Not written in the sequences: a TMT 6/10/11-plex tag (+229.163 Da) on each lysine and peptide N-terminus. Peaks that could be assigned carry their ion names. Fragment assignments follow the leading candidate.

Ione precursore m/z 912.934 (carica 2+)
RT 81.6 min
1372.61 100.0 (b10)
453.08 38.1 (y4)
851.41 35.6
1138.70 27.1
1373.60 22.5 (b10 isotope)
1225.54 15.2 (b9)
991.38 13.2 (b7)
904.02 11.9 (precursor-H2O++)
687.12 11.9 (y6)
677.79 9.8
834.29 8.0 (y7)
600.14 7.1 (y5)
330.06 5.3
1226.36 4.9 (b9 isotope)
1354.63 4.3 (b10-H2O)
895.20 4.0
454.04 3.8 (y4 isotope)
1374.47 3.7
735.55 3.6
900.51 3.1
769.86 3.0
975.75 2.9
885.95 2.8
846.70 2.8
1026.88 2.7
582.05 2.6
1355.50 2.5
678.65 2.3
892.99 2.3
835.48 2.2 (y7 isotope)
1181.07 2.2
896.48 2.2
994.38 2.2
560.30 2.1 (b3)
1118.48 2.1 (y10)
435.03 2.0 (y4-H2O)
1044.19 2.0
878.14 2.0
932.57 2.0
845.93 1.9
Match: SQDFGNLFSFPSYS
Confidence: firm
Not ruled out: none found
PTMs: only the fixed ones
Calculated monoisotopic mass: 1823.8569 Da
Protein: DNA topoisomerase 2-beta (TOP2B, Q02880)
Cleavage: one end was not made by the enzyme

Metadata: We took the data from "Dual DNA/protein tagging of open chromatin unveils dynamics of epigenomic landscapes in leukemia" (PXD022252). The sample comes from Homo sapiens. The protein sample was treated with trypsin for digestion. These are CID spectra acquired on LTQ Orbitrap. Expect fragment mass errors of up to 0.5 m/z.